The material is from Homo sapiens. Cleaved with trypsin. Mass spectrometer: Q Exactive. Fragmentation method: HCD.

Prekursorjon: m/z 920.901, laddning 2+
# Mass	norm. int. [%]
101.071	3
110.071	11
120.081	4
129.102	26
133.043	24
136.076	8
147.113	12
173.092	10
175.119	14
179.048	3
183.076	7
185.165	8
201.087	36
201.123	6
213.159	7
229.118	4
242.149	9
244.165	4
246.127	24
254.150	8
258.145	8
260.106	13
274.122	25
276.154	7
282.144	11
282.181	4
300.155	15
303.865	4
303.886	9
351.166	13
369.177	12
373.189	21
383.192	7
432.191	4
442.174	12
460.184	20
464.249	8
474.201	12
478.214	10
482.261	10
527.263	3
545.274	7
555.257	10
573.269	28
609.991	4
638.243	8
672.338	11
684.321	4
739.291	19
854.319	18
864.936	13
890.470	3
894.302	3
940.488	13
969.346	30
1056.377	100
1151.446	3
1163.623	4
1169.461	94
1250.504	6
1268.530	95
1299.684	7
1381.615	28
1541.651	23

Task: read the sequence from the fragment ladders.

From precursor m/z 920.901 and charge 2+, the neutral mass comes to 1839.787 Da.

Start at 19.018 (water plus a proton) and follow the y series from the C-terminus:
y1 147.113: +128.095 = K
y2 276.154: +129.041 = E
y4 478.214: +202.060 = possibly A + M, or D + S
y5 638.243: +160.029 = C(+57.02)
y6 739.291: +101.048 = T
y7 854.319: +115.028 = D
y8 969.346: +115.027 = D
y9 1056.377: +87.031 = S
y10 1169.461: +113.084 = L/I
y11 1268.530: +99.069 = V
y12 1381.615: +113.085 = L/I
y13 1541.651: +160.036 = C(+57.02)
MH+ exceeds the last y ion by 299.14, corresponding to possibly L/I + W

Series: b; read from: N-terminus; start: a proton (1.007):
b2 201.087: +200.080 = possibly A + E
b3 300.155: +99.068 = V
b4 460.184: +160.029 = C(+57.02)
b5 573.269: +113.085 = L/I
b6 672.338: +99.069 = V

From these steps alone: <200.080>VC[Carbamidomethyl]LVLSDDTC[Carbamidomethyl]<202.060>EK. Any L could be I.

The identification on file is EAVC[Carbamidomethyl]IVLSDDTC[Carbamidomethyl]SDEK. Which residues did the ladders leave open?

EA weighs 200.080, for the gap of 200.080.
SD weighs 202.059, for the gap of 202.060.
Whole peptide: calculated 1839.787 Da, measured 1839.787.

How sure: 0.99
Marked peaks: 129.102 [y1-H2O], 133.043 [immonium C(cam)], 147.113 [y1], 173.092 [a2], 183.076 [b2-H2O], 185.165 [int IV-CO], 201.087 [b2], 201.123 [int LS], 213.159 [int IV], 246.127 [int C[Carbamidomethyl]I-CO], 258.145 [y2-H2O], 260.106 [int VC[Carbamidomethyl]], 274.122 [int C[Carbamidomethyl]I], 276.154 [y2], 282.144 [b3-H2O], 300.155 [b3], 373.189 [int VC[Carbamidomethyl]I], 432.191 [a4], 442.174 [b4-H2O], 460.184 [b4], 478.214 [y4], 545.274 [a5], 555.257 [b5-H2O], 573.269 [b5], 638.243 [y5], 672.338 [b6], 739.291 [y6], 854.319 [y7], 969.346 [y8], 1056.377 [y9], 1151.446 [y10-H2O], 1169.461 [y10], 1268.530 [y11], 1381.615 [y12], 1541.651 [y13]